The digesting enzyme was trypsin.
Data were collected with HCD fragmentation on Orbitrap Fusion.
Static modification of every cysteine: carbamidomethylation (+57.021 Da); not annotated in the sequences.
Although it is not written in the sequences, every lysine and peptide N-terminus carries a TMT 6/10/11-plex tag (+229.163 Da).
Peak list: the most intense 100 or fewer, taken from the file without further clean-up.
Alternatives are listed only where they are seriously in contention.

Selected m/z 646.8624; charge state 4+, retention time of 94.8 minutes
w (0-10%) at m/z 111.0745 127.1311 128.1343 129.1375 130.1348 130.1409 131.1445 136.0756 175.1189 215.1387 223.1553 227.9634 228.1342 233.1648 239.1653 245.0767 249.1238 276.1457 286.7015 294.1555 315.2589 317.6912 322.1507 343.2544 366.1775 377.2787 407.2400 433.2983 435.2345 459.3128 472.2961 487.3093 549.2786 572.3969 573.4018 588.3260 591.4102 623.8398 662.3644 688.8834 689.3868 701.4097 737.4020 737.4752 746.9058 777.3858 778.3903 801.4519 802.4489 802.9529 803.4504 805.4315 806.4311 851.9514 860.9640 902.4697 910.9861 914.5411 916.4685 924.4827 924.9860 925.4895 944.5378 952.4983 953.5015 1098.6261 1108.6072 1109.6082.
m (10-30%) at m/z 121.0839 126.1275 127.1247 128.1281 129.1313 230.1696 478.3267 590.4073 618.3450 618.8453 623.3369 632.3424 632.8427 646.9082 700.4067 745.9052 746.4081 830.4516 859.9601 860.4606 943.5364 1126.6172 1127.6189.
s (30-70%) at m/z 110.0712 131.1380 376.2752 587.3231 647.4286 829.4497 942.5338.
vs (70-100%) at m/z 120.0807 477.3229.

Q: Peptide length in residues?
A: The peptide has 18 residues.

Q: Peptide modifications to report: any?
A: The answer is no.

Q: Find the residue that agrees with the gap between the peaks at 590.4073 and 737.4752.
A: The spacing of 147.0679 matches phenylalanine (F), whose residue mass is 147.0684.

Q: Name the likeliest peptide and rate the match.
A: LEDIELPSHLNLDEFLTK (confidence 99%)

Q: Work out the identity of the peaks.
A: [(110.0712, "immonium H"), (111.0745, "immonium H isotope"), (120.0807, "immonium F"), (121.0839, "immonium F isotope"), (126.1275, "reporter ion"), (127.1247, "reporter ion"), (127.1311, "reporter ion"), (128.1281, "reporter ion"), (128.1343, "reporter ion"), (129.1313, "reporter ion"), (129.1375, "reporter ion"), (130.1348, "reporter ion"), (130.1409, "reporter ion"), (131.1380, "reporter ion"), (131.1445, "reporter ion"), (215.1387, "int LT"), (228.1342, "int LN"), (230.1696, "intact tag"), (239.1653, "y2++"), (245.0767, "int ED"), (286.7015, "y3-H2O++"), (315.2589, "a1"), (322.1507, "int PSH"), (343.2544, "b1"), (376.2752, "y1"), (377.2787, "y1 isotope"), (435.2345, "int LPSH"), (459.3128, "y2-H2O"), (472.2961, "b2"), (477.3229, "y2"), (478.3267, "y2 isotope"), (549.2786, "int PSHLN"), (572.3969, "y3-H2O"), (573.4018, "y3-H2O isotope"), (587.3231, "b3"), (588.3260, "b3 isotope"), (590.4073, "y3"), (591.4102, "y3 isotope"), (623.3369, "b9-H2O++"), (623.8398, "b9-H2O++ isotope"), (632.3424, "b9++"), (632.8427, "b9++ isotope"), (662.3644, "int PSHLNL"), (688.8834, "b10++"), (689.3868, "b10++ isotope"), (700.4067, "b4"), (701.4097, "b4 isotope"), (737.4752, "y4"), (745.9052, "b11++"), (746.4081, "b11++ isotope"), (746.9058, "b11++ 2nd isotope"), (801.4519, "a5"), (802.4489, "b12++"), (802.9529, "b12++ isotope"), (803.4504, "b12++ 2nd isotope"), (829.4497, "b5"), (830.4516, "b5 isotope"), (859.9601, "b13++"), (860.4606, "b13++ isotope"), (860.9640, "b13++ 2nd isotope"), (914.5411, "a6"), (924.4827, "b14++"), (924.9860, "b14++ isotope"), (925.4895, "b14++ 2nd isotope"), (942.5338, "b6"), (943.5364, "b6 isotope"), (944.5378, "b6 2nd isotope"), (1098.6261, "a8"), (1108.6072, "b8-H2O"), (1109.6082, "b8-H2O isotope"), (1126.6172, "b8"), (1127.6189, "b8 isotope")]